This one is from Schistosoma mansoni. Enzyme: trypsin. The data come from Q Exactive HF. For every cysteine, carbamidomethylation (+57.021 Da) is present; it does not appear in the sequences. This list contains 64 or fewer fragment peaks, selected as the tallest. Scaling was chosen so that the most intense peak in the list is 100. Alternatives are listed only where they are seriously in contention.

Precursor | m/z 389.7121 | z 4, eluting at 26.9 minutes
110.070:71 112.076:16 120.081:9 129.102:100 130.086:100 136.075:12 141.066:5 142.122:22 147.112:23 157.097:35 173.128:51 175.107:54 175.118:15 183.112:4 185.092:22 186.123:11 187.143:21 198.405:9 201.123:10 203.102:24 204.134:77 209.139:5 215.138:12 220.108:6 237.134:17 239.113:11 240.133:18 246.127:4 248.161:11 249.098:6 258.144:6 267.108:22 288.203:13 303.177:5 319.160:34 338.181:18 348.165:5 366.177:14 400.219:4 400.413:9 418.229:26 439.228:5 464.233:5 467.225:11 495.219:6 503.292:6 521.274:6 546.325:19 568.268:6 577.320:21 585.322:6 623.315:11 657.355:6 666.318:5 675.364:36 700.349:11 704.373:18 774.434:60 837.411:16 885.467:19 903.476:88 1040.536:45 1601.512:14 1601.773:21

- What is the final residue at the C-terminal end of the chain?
  Lysine (K)

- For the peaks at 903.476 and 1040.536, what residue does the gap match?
  The residue matching the gap of 137.060 is histidine (H), residue mass 137.059.

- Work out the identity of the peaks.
  - 147.112: y1
- 204.134: y2
- 319.160: y3
- 418.229: y4
- 546.325: y5
- 675.364: y6
- 774.434: y7
- 903.476: y8
- 1040.536: y9
- 215.138: b2
- 129.102: y1-H2O
- 130.086: y1-NH3
- 186.123: y2-H2O
- 400.219: y4-H2O
- 657.355: y6-H2O
- 885.467: y8-H2O
- 187.143: a2
- 173.128: internal TV-CO
- 175.107: internal TT-CO
- 183.112: internal TV-H2O
- 185.092: internal TT-H2O
- 201.123: internal TV
- 203.102: internal TT
- 209.139: internal VH-CO
- 237.134: internal VH
- 239.113: internal HE-CO
- 240.133: internal EK-H2O
- 249.098: internal HE-H2O
- 258.144: internal EK
- 267.108: internal HE
- 338.181: internal TVH
- 348.165: internal VHE-H2O
- 366.177: internal VHE
- 439.228: internal TTVH
- 467.225: internal TVHE
- 495.219: internal HEVE
- 110.070: H immonium

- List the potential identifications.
  ITTTVHEVEKVDGK
Estimated probability: 99%